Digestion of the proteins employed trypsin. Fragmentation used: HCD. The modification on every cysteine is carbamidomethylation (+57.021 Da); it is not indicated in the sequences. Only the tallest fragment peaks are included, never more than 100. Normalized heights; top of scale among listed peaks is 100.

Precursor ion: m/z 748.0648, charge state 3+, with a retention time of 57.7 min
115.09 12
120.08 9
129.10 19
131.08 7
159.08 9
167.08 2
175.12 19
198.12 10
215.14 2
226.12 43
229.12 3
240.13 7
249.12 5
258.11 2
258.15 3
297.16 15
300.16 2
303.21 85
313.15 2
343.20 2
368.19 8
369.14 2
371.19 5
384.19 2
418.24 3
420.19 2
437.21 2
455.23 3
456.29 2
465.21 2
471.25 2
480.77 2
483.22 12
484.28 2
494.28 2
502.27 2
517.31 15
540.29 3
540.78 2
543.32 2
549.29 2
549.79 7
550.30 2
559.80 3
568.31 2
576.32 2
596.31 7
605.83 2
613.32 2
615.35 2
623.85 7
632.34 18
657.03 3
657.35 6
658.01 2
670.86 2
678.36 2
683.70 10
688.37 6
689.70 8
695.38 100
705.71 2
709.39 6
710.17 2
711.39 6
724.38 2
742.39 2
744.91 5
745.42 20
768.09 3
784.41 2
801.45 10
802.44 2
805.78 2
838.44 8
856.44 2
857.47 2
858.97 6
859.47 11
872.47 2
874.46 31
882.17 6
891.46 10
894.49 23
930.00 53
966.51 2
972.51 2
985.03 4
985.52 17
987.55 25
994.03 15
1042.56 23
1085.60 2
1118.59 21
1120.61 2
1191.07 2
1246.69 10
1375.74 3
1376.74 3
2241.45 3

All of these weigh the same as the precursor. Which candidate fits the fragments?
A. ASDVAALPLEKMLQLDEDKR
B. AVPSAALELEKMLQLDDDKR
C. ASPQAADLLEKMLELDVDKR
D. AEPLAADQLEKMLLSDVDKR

Option C: ASPQAADLLEKMLELDVDKR. Matches (b and y ions) = 6 for A, 3 for B, 25 for C and 5 for D.

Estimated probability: 99%
Peak annotations: 695.38: y18³⁺; 303.21: y2; 930.00: y16²⁺; 226.12: internal PQ; 874.46: y7; 987.55: y8; 1042.56: y18²⁺; 894.49: y15²⁺; 1118.59: y9; 745.42: y6; 175.12: y1; 632.34: y5; 985.52: y17-NH3²⁺; 517.31: y4; 297.16: internal PQA; 994.03: y17²⁺; 483.22: internal PQAAD; 859.47: y14²⁺ isotope; 1246.69: y10; 801.45: y13²⁺; 198.12: internal PQ-CO; 159.08: b2; 368.19: internal PQAA; 623.85: y10²⁺; 131.08: a2; 240.13: internal EK-H2O; 596.31: internal PQAADL; 858.97: y14²⁺; 688.37: y11²⁺; 744.91: y12²⁺; 371.19: internal AADL; 985.03: y17-H2O²⁺; 455.23: b5; 258.15: internal EK; 1376.74: y11 isotope; 1375.74: y11; 418.24: y3; 559.80: y9²⁺; 229.12: internal DL; 742.39: prec-NH3³⁺; 258.11: internal AAD; 300.16: internal ADL; 384.19: b4; 494.28: y8²⁺; 343.20: internal VDK; 437.21: b5-H2O; 724.38: y19³⁺; 471.25: internal DLLE; 502.27: internal LEKM; 313.15: internal SPQ